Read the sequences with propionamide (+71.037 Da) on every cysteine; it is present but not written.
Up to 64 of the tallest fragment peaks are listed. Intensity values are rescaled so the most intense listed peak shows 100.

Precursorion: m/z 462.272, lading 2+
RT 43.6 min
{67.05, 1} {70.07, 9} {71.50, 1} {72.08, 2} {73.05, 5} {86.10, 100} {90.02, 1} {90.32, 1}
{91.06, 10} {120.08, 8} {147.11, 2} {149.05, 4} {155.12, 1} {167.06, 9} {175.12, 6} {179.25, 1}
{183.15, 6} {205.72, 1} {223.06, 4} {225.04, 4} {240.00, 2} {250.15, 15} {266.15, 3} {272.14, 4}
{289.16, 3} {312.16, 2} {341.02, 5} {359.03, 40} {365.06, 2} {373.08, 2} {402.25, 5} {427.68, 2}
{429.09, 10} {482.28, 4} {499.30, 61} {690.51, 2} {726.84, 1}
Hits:
* [Gln->pyro-Glu]-QSLLPINR | firm, 98%
Intensity explained: 62%
From protein: Tight junction-associated protein 1 (TJAP1, Q5JTD0)
Neutral mass: 922.529 Da
Residues whose order the peaks leave open: Q1-L3
Labelled peaks:
P immonium: 70.07
L/I immonium: 86.10
y1: 175.12
y4++: 250.15
y2-NH3: 272.14
y2: 289.16
b3: 312.16
y3: 402.25
y4-NH3: 482.28
y4: 499.30

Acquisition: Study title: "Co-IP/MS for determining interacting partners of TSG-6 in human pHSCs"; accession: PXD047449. Material from Homo sapiens was analysed. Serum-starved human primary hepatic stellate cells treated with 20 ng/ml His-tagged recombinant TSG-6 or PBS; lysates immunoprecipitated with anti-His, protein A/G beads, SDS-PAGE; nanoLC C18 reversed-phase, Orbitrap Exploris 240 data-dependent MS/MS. Sample conditions: material: primary hepatic stellate cells; treatment: recombinant His-tagged TSG-6; time: 2 h; extract: anti-His tag co-immunoprecipitation. The digestion used trypsin. For these spectra the fragmentation method was HCD.